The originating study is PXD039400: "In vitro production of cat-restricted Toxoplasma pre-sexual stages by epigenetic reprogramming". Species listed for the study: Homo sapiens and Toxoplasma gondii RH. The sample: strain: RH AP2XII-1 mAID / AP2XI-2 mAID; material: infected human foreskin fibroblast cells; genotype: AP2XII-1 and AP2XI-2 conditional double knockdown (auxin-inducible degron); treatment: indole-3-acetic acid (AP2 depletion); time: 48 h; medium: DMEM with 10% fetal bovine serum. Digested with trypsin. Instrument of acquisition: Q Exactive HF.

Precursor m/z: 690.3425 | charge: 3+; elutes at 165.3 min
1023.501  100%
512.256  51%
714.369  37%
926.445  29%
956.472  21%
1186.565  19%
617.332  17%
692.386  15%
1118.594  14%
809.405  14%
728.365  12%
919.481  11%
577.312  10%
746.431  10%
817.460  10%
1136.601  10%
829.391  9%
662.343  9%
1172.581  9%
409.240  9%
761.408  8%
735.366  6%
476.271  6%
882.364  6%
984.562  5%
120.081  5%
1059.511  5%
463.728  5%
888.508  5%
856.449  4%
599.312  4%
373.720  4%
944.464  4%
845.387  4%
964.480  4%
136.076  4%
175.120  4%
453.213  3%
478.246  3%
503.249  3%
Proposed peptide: SANEEFLAALPPDHPFASR (0.90)
Chemical formula: C93H137N25O29 | Monoisotopic mass: 2068.0014 Da | Matched intensity: 53% | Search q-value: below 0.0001 | Measured neutral mass: 2068.006 Da | Residues whose order the peaks leave open: S1-A9, P15-S18
Peaks accounted for:
- 1023.501: y(9)
- 512.256: y(9)++
- 714.369: y(6)
- 926.445: y(8)
- 577.312: y(5)
- 1136.601: y(10)
- 829.391: y(7)
- 761.408: y(14)-NH3++
- 120.081: Imm-F
- 463.728: y(8)++
- 175.120: y(1)
- 503.249: y(9)-H2O++